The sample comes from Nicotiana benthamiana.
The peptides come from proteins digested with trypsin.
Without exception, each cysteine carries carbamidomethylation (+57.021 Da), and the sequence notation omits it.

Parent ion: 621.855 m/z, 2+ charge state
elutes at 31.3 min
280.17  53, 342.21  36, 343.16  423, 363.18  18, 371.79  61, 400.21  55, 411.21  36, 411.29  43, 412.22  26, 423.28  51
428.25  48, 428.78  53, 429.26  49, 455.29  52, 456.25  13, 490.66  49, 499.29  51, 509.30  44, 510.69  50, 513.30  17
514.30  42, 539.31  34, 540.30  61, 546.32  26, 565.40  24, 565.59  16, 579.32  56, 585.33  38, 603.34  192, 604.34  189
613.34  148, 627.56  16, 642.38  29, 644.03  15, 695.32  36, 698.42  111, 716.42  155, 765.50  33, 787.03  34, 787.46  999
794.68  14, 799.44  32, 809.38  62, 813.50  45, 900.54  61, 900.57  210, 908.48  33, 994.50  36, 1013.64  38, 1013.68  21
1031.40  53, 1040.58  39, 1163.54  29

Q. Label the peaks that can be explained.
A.
787.46	y8
343.16	b3
900.57	y9
603.34	y6
716.42	y7
613.34	prec-NH3²⁺
698.42	y7-H2O
428.25	y4-NH3
411.29	int LIAL
585.33	y6-H2O
1013.64	y10
908.48	b9-H2O
546.32	y5
456.25	b4

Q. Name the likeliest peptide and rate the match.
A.
  DNLIALGTQIGK (prob. 99%)

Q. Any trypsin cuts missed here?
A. There are none.

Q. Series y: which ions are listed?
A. y5, y6, y7, y8, y9 and y10.

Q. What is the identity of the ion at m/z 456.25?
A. Ion: b4. m/z: 456.25. Corresponds to the first 4 residues (DNLI), charge 1+.

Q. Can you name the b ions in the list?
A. b3 and b4.